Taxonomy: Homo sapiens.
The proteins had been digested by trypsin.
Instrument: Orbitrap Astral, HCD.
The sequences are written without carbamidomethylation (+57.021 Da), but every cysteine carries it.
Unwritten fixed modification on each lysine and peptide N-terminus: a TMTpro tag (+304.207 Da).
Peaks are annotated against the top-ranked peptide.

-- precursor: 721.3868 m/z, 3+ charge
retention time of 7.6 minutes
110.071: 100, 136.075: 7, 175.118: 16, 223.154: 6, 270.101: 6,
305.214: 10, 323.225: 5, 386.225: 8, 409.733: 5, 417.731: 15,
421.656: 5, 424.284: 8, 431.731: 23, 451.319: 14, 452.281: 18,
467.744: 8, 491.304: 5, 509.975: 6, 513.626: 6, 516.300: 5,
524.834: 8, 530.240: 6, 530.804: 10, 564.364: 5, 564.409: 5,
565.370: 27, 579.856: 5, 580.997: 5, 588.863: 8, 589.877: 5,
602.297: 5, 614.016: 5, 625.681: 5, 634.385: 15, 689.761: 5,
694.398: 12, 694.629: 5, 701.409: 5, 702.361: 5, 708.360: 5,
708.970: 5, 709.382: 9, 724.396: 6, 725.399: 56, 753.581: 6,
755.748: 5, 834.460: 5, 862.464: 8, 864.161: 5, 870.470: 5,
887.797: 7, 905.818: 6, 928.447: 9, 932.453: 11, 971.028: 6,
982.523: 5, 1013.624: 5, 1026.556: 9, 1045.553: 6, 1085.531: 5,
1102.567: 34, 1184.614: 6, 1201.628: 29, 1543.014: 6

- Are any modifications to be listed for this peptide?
  No modifications to list.

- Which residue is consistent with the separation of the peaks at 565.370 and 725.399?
  Spacing 160.029 -> cysteine (C) with carbamidomethylation, residue mass 160.031.

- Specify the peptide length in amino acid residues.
  15 residues in total.

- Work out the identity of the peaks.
  175.12	y1
932.45	y7
1045.55	y8
1102.57	y9
1201.63	y10
452.28	b1
565.37	b2
725.40	b3
862.46	b4
431.73	b4++
530.80	b6++
1085.53	y9-NH3
1184.61	y10-NH3
424.28	a1
834.46	a4
530.24	internal TYQH
110.07	immonium H
136.08	immonium Y
305.21	whole tag

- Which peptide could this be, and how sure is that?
  1. FICHVVGITYQHIDR: 99%

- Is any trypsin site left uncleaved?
  The peptide contains none.